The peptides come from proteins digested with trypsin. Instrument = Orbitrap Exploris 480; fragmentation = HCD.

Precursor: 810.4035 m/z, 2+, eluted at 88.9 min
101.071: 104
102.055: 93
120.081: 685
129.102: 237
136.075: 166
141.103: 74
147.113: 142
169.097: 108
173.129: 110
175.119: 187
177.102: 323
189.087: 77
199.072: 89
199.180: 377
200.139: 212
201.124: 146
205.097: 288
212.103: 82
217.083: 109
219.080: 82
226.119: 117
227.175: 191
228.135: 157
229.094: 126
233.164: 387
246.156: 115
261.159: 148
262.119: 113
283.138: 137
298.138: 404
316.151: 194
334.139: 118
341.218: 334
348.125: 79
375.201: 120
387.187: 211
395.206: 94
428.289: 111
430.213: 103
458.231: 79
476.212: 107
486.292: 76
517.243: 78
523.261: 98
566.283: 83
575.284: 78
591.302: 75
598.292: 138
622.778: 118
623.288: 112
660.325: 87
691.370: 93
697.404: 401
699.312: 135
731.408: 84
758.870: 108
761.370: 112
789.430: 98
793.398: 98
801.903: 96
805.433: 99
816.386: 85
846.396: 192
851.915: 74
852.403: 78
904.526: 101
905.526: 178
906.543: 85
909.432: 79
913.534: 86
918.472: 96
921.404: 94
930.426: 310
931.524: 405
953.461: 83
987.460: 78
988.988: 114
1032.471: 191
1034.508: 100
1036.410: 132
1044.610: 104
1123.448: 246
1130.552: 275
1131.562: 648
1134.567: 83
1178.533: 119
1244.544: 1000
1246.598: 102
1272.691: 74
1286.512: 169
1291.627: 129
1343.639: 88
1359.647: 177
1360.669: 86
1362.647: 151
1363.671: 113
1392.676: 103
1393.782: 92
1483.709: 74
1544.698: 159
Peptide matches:
#1 M[Oxidation]AENNISLESIVQR (prob. 90%)
Calculated mass: 1618.7985 Da | Explained intensity: 8% | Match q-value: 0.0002 | Observed mass: 1618.792 Da
Assignments: immonium Q = 101.071 | immonium E = 102.055 | y1 = 175.119 | b2 = 219.080 | b3 = 348.125 | y6 = 731.408 | prec-17(2+) = 801.903 | y8 = 931.524 | y9 = 1044.610 | y11 = 1272.691
Further peaks fit a co-eluting peptide: DTVAANPAFGGSVPDGEWHQYGR, charge 3, m/z 811.04; its peaks: b2 = 217.083 | b3 = 316.151 | b4 = 387.187 | y3 = 395.206 | y4 = 523.261 | y5 = 660.325 | y8 = 1032.471 | y10 = 1244.544 | y14 = 1544.698